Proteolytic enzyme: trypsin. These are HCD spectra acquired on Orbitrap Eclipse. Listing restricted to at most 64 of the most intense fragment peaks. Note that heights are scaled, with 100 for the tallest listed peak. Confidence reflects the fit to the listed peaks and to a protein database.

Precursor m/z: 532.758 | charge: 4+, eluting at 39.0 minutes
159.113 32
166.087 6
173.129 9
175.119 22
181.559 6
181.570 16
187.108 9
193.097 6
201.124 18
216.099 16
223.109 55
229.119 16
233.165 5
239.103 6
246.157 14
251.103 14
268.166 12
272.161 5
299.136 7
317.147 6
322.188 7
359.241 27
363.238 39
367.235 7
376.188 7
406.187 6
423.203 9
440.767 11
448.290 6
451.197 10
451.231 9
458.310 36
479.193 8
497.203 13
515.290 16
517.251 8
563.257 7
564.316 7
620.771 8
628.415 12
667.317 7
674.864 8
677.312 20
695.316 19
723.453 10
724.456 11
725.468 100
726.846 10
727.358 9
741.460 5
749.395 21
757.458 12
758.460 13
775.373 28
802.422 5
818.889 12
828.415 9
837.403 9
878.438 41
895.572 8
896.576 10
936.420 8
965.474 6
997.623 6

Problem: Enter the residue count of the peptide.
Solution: Residue count: 19.

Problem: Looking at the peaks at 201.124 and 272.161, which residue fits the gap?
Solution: The difference is 71.037, which corresponds to alanine (A), residue mass 71.037.

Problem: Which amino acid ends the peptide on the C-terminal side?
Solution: Arginine, symbol R.

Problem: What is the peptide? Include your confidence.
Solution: ISAGYSPVLDC(cam)HTAHIAC(cam)R (confidence 0.99)

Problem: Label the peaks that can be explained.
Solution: [(173.129, "a2"), (175.119, "y1"), (201.124, "b2"), (272.161, "b3"), (406.187, "y3"), (517.251, "y13^3"), (563.257, "y9^2"), (620.771, "y10^2"), (677.312, "y11^2"), (726.846, "y12^2"), (775.373, "y13^2"), (818.889, "y14^2"), (828.415, "y7"), (965.474, "y8")]